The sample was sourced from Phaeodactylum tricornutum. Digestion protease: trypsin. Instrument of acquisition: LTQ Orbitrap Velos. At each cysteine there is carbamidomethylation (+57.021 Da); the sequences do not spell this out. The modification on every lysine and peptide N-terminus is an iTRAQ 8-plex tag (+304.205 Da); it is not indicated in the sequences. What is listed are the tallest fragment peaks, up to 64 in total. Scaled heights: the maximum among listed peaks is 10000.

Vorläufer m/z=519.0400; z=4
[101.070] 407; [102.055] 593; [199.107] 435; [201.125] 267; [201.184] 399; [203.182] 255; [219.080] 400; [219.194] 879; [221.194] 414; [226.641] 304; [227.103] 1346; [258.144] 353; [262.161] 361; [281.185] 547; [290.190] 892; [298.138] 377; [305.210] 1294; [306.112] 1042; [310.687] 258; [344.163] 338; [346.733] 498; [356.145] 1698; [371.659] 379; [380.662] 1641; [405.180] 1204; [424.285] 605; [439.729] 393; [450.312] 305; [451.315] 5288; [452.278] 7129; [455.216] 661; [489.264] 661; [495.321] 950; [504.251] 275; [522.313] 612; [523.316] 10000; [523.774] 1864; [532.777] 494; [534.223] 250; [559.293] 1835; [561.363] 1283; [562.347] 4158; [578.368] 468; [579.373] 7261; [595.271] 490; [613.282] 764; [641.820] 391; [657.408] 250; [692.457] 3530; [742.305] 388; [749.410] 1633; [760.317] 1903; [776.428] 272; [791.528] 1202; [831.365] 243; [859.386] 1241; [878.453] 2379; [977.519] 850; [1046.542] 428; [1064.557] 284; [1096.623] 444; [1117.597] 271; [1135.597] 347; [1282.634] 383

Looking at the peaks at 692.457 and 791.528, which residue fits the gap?
The spacing of 99.071 matches valine (V), whose residue mass is 99.068.

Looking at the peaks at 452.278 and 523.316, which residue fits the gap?
The two peaks differ by 71.038; this matches alanine (A), residue mass 71.037.

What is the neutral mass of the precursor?
M = (m/z − 1.00728) × 4 = 2072.131 Da.

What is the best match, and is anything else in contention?
FAPEEVSAM(ox)VLQK
Confidence in the match: 0.99

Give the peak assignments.
  101.070 immonium Q
  102.055 immonium E
  199.107 internal PE-CO
  219.080 internal AM(ox)
  227.103 internal PE
  258.144 internal VSA
  290.190 y2++
  298.138 internal APE
  305.210 tag ion
  306.112 internal SAM(ox)
  346.733 y3++
  356.145 internal PEE
  405.180 internal VSAM(ox)
  424.285 a1+
  451.315 y1+
  452.278 b1+
  495.321 a2+
  523.316 b2+
  561.363 y2-H2O+
  562.347 y2-NH3+
  579.373 y2+
  613.282 internal PEEVSA
  692.457 y3+
  749.410 b4+
  791.528 y4+
  878.453 b5+
  977.519 b6+
  1046.542 b7-H2O+
  1064.557 b7+
  1096.623 y7+
  1135.597 b8+
  1282.634 b9+

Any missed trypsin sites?
None were missed.

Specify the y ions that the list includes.
y1, y2, y3, y4 and y7.

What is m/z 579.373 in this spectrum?
mz=579.373; ion=y2+; description=the last 2 residues (QK), charge 1+

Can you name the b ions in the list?
b1, b2, b4, b5, b6, b7, b8 and b9.